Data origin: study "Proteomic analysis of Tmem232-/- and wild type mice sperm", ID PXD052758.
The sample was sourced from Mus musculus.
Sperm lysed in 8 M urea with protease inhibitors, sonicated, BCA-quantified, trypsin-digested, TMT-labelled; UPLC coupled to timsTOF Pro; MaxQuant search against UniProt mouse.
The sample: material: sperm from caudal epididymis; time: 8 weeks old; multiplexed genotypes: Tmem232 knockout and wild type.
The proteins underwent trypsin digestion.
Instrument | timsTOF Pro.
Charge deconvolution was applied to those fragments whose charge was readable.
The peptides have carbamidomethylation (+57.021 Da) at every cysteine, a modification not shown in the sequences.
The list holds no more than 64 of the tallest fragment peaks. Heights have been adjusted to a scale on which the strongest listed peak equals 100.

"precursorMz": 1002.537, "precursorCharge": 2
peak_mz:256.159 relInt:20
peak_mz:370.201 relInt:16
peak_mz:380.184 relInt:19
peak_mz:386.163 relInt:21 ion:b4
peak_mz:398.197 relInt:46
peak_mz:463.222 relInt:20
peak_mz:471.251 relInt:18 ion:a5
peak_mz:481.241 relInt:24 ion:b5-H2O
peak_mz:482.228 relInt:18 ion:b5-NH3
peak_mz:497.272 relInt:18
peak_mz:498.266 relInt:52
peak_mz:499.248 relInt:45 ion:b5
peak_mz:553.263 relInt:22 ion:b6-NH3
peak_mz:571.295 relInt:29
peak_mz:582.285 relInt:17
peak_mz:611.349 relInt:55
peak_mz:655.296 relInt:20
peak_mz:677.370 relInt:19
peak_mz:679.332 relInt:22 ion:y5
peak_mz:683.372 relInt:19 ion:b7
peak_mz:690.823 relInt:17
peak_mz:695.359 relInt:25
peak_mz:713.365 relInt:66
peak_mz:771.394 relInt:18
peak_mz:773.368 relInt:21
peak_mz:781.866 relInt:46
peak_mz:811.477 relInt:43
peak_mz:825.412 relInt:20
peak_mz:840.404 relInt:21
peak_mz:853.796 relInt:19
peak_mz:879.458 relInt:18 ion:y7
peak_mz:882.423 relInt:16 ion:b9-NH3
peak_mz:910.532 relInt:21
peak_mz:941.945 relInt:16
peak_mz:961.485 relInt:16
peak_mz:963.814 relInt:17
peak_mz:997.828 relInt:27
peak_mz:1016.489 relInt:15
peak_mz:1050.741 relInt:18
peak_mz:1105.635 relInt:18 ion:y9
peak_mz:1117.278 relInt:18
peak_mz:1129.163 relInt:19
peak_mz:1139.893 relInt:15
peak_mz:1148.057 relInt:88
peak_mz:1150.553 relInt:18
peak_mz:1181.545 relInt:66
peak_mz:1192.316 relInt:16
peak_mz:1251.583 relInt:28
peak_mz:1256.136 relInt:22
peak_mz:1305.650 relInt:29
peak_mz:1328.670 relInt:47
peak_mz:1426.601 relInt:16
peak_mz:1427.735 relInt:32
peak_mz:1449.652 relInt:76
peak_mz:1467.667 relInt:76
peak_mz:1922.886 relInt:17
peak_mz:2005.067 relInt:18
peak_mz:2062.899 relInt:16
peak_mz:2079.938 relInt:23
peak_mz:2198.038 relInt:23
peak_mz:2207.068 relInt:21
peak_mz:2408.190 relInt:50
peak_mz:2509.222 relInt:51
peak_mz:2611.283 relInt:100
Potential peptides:
- ANEALAIDTLLISDELFR | 90%
Modified residues: none | Elemental formula: C89H146N22O30 | Backbone bonds with an ion: 6 of 17 | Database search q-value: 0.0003 | Organism: Mus musculus | Observed mass: 2003.059 Da | Residues whose order the peaks leave open: A1-A4, A6-I7, D8-T9, I12-S13, D14-R18